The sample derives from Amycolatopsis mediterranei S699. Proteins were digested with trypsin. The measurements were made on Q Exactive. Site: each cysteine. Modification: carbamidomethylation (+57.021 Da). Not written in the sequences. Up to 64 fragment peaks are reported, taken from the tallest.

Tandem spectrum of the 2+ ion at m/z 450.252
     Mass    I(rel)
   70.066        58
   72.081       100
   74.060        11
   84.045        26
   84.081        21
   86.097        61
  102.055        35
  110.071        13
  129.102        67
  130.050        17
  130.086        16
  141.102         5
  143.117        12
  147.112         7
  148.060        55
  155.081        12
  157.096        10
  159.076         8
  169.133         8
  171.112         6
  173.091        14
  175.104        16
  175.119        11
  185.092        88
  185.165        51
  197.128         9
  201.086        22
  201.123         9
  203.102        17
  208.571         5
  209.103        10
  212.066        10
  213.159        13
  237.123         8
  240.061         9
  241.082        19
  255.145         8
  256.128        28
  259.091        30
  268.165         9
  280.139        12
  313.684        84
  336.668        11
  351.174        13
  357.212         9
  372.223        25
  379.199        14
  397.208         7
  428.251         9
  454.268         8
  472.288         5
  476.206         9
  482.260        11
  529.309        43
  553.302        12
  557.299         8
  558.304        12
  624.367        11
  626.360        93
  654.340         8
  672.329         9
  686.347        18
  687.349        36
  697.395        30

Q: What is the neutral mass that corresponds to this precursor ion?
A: 898.489 Da, which is the difference m/z − 1.00728 multiplied by 2.

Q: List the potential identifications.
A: TTAPGVTPR
Est. probability: 99%

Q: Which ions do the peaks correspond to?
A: 72.081 = immonium V | 626.360 = y6 | 185.092 = b2-H2O | 313.684 = y6++ | 129.102 = internal-GV-CO | 70.066 = immonium P | 529.309 = y5 | 697.395 = y7 | 256.128 = b3-H2O | 203.102 = b2 | 175.104 = a2 | 173.091 = internal-TA | 155.081 = internal-PG | 175.119 = y1 | 74.060 = a1 | 157.096 = internal-GV | 201.123 = internal-VT | 255.145 = y2-NH3 | 472.288 = y4

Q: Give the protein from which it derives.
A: DNTP-hexose glycosyl transferase (RAM_03265, A0A9R0NR83), residues 76 to 84.

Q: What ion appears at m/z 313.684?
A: m/z 313.684 is due to y6++, that is, the last 6 residues (PGVTPR), charge 2+.

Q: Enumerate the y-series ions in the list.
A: y1, y4, y5, y6 and y7.

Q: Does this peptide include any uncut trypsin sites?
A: No site was missed.